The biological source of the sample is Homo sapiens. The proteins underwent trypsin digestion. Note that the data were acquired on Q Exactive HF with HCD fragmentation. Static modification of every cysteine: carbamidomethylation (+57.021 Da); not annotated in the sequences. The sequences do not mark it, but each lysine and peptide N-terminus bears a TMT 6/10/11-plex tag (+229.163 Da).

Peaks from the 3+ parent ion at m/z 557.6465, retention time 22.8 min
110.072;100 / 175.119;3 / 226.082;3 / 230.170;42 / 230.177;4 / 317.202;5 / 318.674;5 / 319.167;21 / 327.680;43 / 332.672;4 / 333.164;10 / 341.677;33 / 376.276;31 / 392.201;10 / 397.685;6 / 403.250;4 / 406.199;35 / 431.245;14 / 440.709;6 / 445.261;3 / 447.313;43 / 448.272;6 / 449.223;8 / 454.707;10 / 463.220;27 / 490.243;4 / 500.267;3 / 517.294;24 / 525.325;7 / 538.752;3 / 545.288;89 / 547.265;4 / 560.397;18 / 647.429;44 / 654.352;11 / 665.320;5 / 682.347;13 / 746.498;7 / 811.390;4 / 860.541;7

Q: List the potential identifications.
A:
1) SNNHENVSLAK | 99%

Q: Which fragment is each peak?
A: 376.28: y1 | 447.31: y2 | 560.40: y3 | 647.43: y4 | 746.50: y5 | 860.54: y6 | 317.20: b1 | 431.25: b2 | 545.29: b3 | 682.35: b4 | 341.68: b4²⁺ | 811.39: b5 | 406.20: b5²⁺ | 463.22: b6²⁺ | 665.32: b4-NH3 | 332.67: b4-H2O²⁺ | 333.16: b4-NH3²⁺ | 397.69: b5-NH3²⁺ | 454.71: b6-NH3²⁺ | 547.27: b8-H2O²⁺ | 403.25: a2 | 517.29: a3 | 654.35: a4 | 110.07: immonium H | 230.17: tag ion

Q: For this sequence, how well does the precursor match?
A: Error in ppm: +1.4 (calculated m/z 557.6457).